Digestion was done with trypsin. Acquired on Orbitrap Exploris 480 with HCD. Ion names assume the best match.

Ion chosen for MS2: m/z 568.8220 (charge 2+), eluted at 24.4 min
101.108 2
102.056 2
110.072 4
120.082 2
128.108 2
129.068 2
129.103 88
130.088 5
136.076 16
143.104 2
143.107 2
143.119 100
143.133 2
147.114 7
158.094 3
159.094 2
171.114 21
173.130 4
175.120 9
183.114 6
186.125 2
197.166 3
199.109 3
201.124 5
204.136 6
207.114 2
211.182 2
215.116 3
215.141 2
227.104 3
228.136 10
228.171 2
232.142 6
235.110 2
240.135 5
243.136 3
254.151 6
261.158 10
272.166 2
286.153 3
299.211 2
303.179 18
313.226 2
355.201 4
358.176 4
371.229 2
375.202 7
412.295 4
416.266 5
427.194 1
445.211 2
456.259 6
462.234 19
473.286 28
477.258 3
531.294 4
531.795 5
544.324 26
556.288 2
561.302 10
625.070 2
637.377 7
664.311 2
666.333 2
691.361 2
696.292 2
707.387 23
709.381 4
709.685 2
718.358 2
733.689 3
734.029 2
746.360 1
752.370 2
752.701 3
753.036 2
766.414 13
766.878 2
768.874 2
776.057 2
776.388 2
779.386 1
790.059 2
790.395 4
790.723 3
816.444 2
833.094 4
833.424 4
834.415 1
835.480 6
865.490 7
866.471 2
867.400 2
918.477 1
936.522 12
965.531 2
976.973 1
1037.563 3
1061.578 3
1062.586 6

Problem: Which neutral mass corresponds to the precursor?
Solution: (m/z − 1.00728) × 2 = 1135.629 Da.

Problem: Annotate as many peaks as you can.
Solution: {"y1": 175.120, "y5": 637.377, "y6": 766.414, "y7": 865.490, "y8": 936.522, "y9": 1037.563, "b2": 201.124, "b3": 272.166, "b4": 371.229, "y1-NH3": 158.094, "y6-NH3²⁺": 375.202, "b2-H2O": 183.114, "b3-H2O": 254.151, "a2": 173.130, "immonium E": 102.056, "immonium Y": 136.076}

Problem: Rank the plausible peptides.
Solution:
1. VTAVESVYIR, probability 0.99

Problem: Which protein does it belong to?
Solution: SH3 domain-containing protein (C3Y92_01580, A0A4P6HJL8, Solidesulfovibrio carbinolicus), residues 40 to 49.